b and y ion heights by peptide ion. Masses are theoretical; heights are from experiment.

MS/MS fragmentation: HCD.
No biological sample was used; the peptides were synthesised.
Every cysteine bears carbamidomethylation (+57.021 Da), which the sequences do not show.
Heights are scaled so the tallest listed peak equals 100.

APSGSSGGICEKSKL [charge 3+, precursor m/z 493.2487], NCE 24
#1 132.102 4 (y1+)
#2 169.097 20 (b2+)
#3 256.129 4 (b3+)
#4 260.197 2 (y2+)
#5 382.702 4 (y6++)
#6 475.324 2 (y4+)
#7 496.266 5 (y9++)
#8 539.782 7 (y10++)
#9 583.298 9 (y11++)
#10 601.258 5 (b8+)
#11 604.366 2 (y5+)
#12 611.808 24 (y12++)
#13 655.324 100 (y13++)
#14 673.822 7 (b14++)
#15 703.851 16 (y14++)
#16 764.397 7 (y6+)

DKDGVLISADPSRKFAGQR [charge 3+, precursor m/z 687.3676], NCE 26
#1 244.129 17 (b2+)
#2 359.156 17 (b3+)
#3 515.246 8 (b5+)
#4 523.796 100 (y9++)
#5 628.330 8 (b6+)
#6 660.344 33 (y12++)
#7 716.886 42 (y13++)
#8 773.428 67 (y14++)
#9 851.473 42 (y16++)
#10 908.987 83 (y17++)
#11 1014.510 17 (b10+)

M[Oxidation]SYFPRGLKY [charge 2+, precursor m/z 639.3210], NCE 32
#1 182.081 33 (y1+)
#2 235.075 59 (b2+)
#3 310.176 20 (y2+)
#4 398.138 41 (b3+)
#5 545.206 4 (b4+)
#6 636.383 5 (y5+)
#7 733.436 100 (y6+)
#8 880.504 87 (y7+)
#9 968.466 22 (b8+)
#10 1043.567 60 (y8+)
#11 1130.599 27 (y9+)

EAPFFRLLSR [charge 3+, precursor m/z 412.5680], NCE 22
#1 201.087 5 (b2+)
#2 262.151 5 (y2+)
#3 322.714 9 (y5++)
#4 375.235 2 (y3+)
#5 396.248 27 (y6++)
#6 469.782 43 (y7++)
#7 518.309 100 (y8++)

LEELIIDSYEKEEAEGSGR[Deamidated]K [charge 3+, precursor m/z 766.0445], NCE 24
#1 147.113 3 (y1+)
#2 243.134 64 (b2+)
#3 353.180 1 (y7++)
#4 361.219 2 (y3+)
#5 372.177 36 (b3+)
#6 448.251 2 (y4+)
#7 485.261 38 (b4+)
#8 505.273 12 (y5+)
#9 546.270 4 (y10++)
#10 598.345 24 (b5+)
#11 610.791 3 (y11++)
#12 634.315 10 (y6+)
#13 692.323 7 (y12++)
#14 705.353 11 (y7+)
#15 711.429 7 (b6+)
#16 731.869 4 (b12++)
#17 735.839 14 (y13++)
#18 793.352 37 (y14++)
#19 796.391 7 (b13++)
#20 826.456 2 (b7+)
#21 831.909 4 (b14++)
#22 834.395 4 (y8+)
#23 849.894 100 (y15++)
#24 896.430 3 (b15++)
#25 906.437 67 (y16++)
#26 962.979 36 (y17++)
#27 1027.500 99 (y18++)
#28 1091.533 2 (y10+)
#29 1092.021 17 (y19++)
#30 1205.594 2 (b10+)

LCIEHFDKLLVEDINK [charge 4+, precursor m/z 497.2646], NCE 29
#1 147.113 25 (y1+)
#2 245.137 2 (y4++)
#3 261.156 45 (y2+)
#4 274.122 54 (b2+)
#5 327.157 9 (b5++)
#6 374.240 30 (y3+)
#7 386.199 3 (b9+++)
#8 387.206 3 (b3+)
#9 489.267 44 (y4+)
#10 490.937 25 (y12+++)
#11 516.249 4 (b4+)
#12 522.253 41 (b8++)
#13 533.951 4 (y13+++)
#14 536.324 3 (y9++)
#15 571.645 28 (y14+++)
#16 578.795 39 (b9++)
#17 593.838 4 (y10++)
#18 618.309 100 (y5+)
#19 624.989 84 (y15+++)
#20 635.337 12 (b10++)
#21 653.308 4 (b5+)
#22 667.372 13 (y11++)
#23 717.378 95 (y6+)
#24 735.901 23 (y12++)
#25 800.422 23 (y13++)
#26 806.906 16 (b13++)
#27 830.462 52 (y7+)
#28 915.403 3 (b7+)
#29 943.546 14 (y8+)
#30 1043.498 10 (b8+)
#31 1156.582 4 (b9+)

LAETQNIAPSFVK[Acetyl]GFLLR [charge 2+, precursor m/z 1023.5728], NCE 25
#1 175.119 3 (y1+)
#2 185.128 3 (b2+)
#3 288.203 3 (y2+)
#4 314.171 3 (b3+)
#5 401.287 4 (y3+)
#6 415.219 3 (b4+)
#7 543.277 5 (b5+)
#8 548.355 1 (y4+)
#9 605.377 6 (y5+)
#10 657.320 11 (b6+)
#11 770.404 26 (b7+)
#12 775.482 7 (y6+)
#13 816.467 2 (y14++)
#14 823.433 6 (b15++)
#15 841.441 19 (b8+)
#16 866.991 4 (y15++)
#17 874.551 4 (y7+)
#18 931.512 1 (y16++)
#19 1021.619 3 (y8+)
#20 1108.651 3 (y9+)
#21 1205.704 100 (y10+)
#22 1276.741 87 (y11+)
#23 1389.825 12 (y12+)
#24 1441.769 1 (b13+)
#25 1503.868 13 (y13+)
#26 1631.927 3 (y14+)

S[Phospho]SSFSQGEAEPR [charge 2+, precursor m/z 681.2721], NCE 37
#1 175.119 13 (y1+)
#2 255.038 11 (b2+)
#3 272.172 100 (y2+)
#4 342.070 4 (b3+)
#5 401.214 7 (y3+)
#6 472.251 26 (y4+)
#7 601.294 10 (y5+)
#8 658.315 68 (y6+)
#9 786.374 32 (y7+)
#10 873.406 93 (y8+)
#11 1020.474 35 (y9+)
#12 1107.506 4 (y10+)

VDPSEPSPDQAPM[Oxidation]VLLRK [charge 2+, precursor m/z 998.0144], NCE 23
#1 303.214 1 (y2+)
#2 528.230 5 (b5+)
#3 529.382 1 (y4+)
#4 642.361 2 (y11++)
#5 712.315 1 (b7+)
#6 734.403 19 (y13++)
#7 798.924 2 (y14++)
#8 872.539 3 (y7+)
#9 890.967 100 (y16++)
#10 924.395 2 (b9+)
#11 924.962 1 (b17++)
#12 943.576 1 (y8+)
#13 948.480 2 (y17++)
#14 1071.634 4 (y9+)
#15 1123.490 1 (b11+)
#16 1283.714 2 (y11+)
#17 1467.799 8 (y13+)

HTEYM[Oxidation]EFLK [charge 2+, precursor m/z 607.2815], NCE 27
#1 147.113 67 (y1+)
#2 239.114 100 (b2+)
#3 260.197 37 (y2+)
#4 339.631 7 (b5++)
#5 368.156 10 (b3+)
#6 404.153 20 (b6++)
#7 407.265 25 (y3+)
#8 477.687 6 (b7++)
#9 531.220 8 (b4+)
#10 536.308 6 (y4+)
#11 538.752 4 (y8++)
#12 678.255 8 (b5+)
#13 683.343 5 (y5+)
#14 807.298 33 (b6+)
#15 846.407 15 (y6+)
#16 954.366 27 (b7+)
#17 975.449 50 (y7+)
#18 1067.450 20 (b8+)
#19 1076.497 62 (y8+)

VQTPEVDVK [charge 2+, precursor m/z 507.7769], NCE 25
#1 147.113 3 (y1+)
#2 228.134 59 (b2+)
#3 246.181 16 (y2+)
#4 329.182 23 (b3+)
#5 343.690 4 (y6++)
#6 361.208 3 (y3+)
#7 394.213 3 (y7++)
#8 458.243 5 (y8++)
#9 460.277 3 (y4+)
#10 589.319 2 (y5+)
#11 686.372 58 (y6+)
#12 787.420 100 (y7+)
#13 915.478 3 (y8+)

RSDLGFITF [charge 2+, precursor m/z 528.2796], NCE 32
#1 166.086 51 (y1+)
#2 267.134 56 (y2+)
#3 359.167 8 (b3+)
#4 445.740 18 (b8++)
#5 472.251 3 (b4+)
#6 529.273 23 (b5+)
#7 676.341 100 (b6+)
#8 789.425 69 (b7+)
#9 890.473 19 (b8+)